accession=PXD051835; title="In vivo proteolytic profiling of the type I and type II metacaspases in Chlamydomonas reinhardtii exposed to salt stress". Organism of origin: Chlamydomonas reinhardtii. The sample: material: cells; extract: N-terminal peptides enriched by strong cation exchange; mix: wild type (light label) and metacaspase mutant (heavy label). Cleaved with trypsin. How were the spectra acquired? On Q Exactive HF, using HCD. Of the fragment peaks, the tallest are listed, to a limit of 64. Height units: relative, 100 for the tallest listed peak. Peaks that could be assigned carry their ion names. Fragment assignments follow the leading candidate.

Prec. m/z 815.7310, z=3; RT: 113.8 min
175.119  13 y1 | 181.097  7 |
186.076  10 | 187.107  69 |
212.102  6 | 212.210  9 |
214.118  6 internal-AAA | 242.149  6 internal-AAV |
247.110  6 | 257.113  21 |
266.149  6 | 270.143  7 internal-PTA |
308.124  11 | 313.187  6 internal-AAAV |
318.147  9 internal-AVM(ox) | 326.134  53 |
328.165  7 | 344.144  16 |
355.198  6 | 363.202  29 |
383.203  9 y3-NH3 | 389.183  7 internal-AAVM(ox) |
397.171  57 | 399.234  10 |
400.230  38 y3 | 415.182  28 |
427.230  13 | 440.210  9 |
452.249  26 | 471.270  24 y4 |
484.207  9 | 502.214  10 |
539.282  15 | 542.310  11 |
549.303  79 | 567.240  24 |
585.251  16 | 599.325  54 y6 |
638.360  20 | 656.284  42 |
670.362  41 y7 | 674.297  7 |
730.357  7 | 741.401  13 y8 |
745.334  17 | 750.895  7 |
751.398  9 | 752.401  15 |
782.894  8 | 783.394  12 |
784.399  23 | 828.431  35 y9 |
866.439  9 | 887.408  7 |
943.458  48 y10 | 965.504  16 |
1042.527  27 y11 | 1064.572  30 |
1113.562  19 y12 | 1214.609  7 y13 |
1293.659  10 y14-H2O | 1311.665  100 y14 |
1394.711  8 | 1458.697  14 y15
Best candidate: ADASASTAAAAVM(ox)PTAVDSAAGAAPQR - confident, 99%
Elemental formula: C99H165N31O39S
Share of listed intensity explained: 38%
Backbone bonds with an ion: 13 of 26
Cleavage: one end was not made by the enzyme
Stretches of unproven order: A1-V12, G22-A23, P25-Q26